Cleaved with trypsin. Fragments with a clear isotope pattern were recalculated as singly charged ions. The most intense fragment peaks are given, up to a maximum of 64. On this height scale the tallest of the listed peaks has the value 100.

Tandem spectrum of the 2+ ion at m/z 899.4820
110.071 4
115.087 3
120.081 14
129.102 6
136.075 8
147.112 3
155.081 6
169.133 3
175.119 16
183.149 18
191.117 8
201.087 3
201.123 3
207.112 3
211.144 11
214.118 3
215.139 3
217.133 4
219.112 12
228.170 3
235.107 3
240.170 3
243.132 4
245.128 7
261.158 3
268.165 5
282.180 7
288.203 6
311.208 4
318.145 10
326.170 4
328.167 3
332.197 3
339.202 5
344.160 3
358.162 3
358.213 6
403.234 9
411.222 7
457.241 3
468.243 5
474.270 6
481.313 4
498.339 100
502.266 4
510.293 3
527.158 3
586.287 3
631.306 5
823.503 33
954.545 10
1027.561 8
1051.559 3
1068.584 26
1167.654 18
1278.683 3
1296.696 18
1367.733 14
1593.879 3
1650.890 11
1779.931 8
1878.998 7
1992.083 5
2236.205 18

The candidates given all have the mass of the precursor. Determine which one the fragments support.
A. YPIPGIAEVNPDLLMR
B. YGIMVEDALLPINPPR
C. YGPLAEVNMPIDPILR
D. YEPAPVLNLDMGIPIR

Option: C; peptide: YGPLAEVNMPIDPILR. Matched b and y ions: 1 for A, 1 for B, 12 for C and 3 for D.

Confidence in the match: very high
Peaks accounted for: 136.075 Y immonium, 155.081 GP internal, 175.119 y1, 183.149 PL-28 internal, 201.087 AE internal, 211.144 PL internal, 214.118 VN internal, 268.165 GPL internal, 282.180 PLA internal, 288.203 y2, 318.145 b3, 326.170 PID internal, 339.202 GPLA internal, 411.222 PLAE internal, 474.270 a5, 481.313 y4-17, 498.339 y4, 502.266 b5, 510.293 PLAEV internal, 631.306 b6, 823.503 y7, 954.545 y8, 1051.559 y9-17, 1068.584 y9, 1167.654 y10, 1278.683 y11-18, 1296.696 y11, 1367.733 y12